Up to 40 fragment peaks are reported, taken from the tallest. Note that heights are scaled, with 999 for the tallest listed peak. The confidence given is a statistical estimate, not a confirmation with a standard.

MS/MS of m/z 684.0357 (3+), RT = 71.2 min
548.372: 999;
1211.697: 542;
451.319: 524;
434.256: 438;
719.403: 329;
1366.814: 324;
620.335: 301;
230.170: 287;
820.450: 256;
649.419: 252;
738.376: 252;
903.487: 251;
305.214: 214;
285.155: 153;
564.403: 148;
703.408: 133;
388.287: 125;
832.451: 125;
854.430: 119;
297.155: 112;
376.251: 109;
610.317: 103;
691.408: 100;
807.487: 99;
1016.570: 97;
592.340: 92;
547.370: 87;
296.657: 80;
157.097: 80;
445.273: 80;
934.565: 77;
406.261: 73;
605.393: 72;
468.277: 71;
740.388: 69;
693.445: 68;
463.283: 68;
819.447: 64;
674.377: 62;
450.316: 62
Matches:
  [TMTpro]-ASM[Oxidation]QPAQIAEGVGITTR (99%)
Modified residues: a TMTpro tag on the N-terminus and oxidation on M3; Formula: C80[13C]7H149N23[15N]2O29S; Calculated mass: 2049.0849 Da; Share of listed intensity explained: 20%; Bond coverage: 8 of 16; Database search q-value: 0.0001; Protein: Nuclear mitotic apparatus protein 1 (Numa1, E9Q7G0); Protein positions: 1950-1966; Protein's organism: Mus musculus
Fragment matches:
548.372: 999 = ?;
1211.697: 542 = ?;
451.319: 524 = ?;
434.256: 438 = ?;
719.403: 329 = ?;
1366.814: 324 = ?;
620.335: 301 = ?;
230.170: 287 = ?;
820.450: 256 = ?;
649.419: 252 = ?;
738.376: 252 = b4+;
903.487: 251 = y9+;
305.214: 214 = tag ion;
285.155: 153 = ?;
564.403: 148 = ?;
703.408: 133 = y7+;
388.287: 125 = ?;
832.451: 125 = y8+;
854.430: 119 = ?;
297.155: 112 = ?;
376.251: 109 = b1+;
610.317: 103 = b3+;
691.408: 100 = ?;
807.487: 99 = ?;
1016.570: 97 = y10+;
592.340: 92 = ?;
547.370: 87 = ?;
296.657: 80 = ?;
157.097: 80 = ?;
445.273: 80 = b2-H2O+;
934.565: 77 = ?;
406.261: 73 = ?;
605.393: 72 = ?;
468.277: 71 = ?;
740.388: 69 = ?;
693.445: 68 = ?;
463.283: 68 = b2+;
819.447: 64 = ?;
674.377: 62 = b4-CH4SO+;
450.316: 62 = ?

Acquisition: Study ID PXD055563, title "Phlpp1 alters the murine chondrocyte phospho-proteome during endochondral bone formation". The specimen is from Mus musculus. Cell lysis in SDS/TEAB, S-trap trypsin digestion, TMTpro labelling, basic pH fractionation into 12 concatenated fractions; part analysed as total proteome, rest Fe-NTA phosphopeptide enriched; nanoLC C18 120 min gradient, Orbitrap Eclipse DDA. Sample details: material: chondrocytes; extract: total protein (unenriched); fraction: 10. Peptides were generated by digestion with trypsin.